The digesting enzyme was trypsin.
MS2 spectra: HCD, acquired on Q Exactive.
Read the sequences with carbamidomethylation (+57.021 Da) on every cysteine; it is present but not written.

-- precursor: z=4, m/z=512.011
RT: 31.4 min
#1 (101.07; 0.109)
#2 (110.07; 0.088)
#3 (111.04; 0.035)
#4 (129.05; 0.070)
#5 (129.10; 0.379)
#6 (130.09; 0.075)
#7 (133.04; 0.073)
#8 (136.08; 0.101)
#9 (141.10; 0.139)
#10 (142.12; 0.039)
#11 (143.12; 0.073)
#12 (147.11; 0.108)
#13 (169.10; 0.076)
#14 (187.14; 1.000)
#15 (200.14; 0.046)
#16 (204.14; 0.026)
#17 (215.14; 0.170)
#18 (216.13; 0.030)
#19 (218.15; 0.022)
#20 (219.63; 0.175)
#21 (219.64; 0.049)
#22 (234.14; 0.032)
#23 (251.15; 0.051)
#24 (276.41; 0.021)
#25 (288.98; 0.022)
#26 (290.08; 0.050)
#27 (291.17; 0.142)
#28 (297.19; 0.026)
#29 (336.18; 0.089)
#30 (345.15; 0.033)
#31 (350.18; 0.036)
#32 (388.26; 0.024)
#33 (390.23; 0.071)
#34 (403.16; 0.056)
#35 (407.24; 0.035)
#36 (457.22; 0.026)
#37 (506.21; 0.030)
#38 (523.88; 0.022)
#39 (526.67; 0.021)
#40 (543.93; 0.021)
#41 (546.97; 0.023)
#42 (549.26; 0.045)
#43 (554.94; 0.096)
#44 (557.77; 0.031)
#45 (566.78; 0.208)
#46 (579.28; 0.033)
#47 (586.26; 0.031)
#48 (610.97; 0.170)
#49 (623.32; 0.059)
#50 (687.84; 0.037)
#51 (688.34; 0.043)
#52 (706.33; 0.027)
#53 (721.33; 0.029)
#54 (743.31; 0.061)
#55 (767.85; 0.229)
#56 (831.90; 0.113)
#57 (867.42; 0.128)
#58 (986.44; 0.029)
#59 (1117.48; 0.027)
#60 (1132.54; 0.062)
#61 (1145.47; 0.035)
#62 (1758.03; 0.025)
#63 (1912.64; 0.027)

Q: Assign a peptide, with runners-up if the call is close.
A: TLPAKCELPMRDNEVGSK - high, 99%

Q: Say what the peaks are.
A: y1-H2O 129.10 | y1-NH3 130.09 | immonium C(cam) 133.04 | internal PA-CO 141.10 | y1 147.11 | internal PA 169.10 | a2 187.14 | internal AK 200.14 | b2 215.14 | y2-H2O 216.13 | y2 234.14 | internal CE 290.08 | y3 291.17 | internal PAK 297.19 | b6 2+ 336.18 | y4 390.23 | internal CEL 403.16 | internal PAKC 457.22 | y14 3+ 554.94 | y10-H2O 2+ 557.77 | y10 2+ 566.78 | internal PAKCE 586.26 | y16 3+ 610.97 | y11 2+ 623.32 | y12 2+ 687.84 | y12 2+ isotope 688.34 | internal PMRDNE 743.31 | y13 2+ 767.85 | y14 2+ 831.90 | y15 2+ 867.42 | y10 1132.54